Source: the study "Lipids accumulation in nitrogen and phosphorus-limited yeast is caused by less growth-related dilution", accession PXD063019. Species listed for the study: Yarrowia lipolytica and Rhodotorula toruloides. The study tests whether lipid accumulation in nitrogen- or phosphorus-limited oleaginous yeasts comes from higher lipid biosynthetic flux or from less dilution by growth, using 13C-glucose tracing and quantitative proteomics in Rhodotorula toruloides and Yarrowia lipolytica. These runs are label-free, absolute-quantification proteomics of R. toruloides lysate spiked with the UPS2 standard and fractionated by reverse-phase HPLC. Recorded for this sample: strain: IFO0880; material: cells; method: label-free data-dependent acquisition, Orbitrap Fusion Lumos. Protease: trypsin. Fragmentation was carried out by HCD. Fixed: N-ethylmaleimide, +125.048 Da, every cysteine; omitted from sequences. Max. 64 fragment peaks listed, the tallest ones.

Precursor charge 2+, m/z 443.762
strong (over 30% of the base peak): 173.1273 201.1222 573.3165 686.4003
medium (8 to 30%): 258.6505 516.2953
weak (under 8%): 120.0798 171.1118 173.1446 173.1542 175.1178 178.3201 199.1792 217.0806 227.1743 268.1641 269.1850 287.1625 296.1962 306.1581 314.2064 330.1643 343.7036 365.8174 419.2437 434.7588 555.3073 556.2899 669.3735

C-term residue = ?
Arginine (R)

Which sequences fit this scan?
SLLGPLMR, probability 0.99

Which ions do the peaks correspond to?
175.1178 = y1 | 306.1581 = y2 | 419.2437 = y3 | 516.2953 = y4 | 258.6505 = y4^2 | 573.3165 = y5 | 287.1625 = y5^2 | 686.4003 = y6 | 343.7036 = y6^2 | 201.1222 = b2 | 314.2064 = b3 | 556.2899 = y5-17 | 669.3735 = y6-17 | 296.1962 = b3-18 | 173.1273 = a2 | 434.7588 = precursor-18^2 | 171.1118 = internal LG | 199.1792 = internal LL-28 | 227.1743 = internal LL | 268.1641 = internal LGP

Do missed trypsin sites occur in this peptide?
Zero missed sites.

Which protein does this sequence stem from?
RING-type E3 ubiquitin transferase (RHTO0S_12e01794g, A0A061BA53, Rhodotorula toruloides), residues 377 to 384; number of other genes with the same peptide: 2.

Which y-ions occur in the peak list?
y1, y2, y3, y4, y5 and y6.

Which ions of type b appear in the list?
b2 and b3.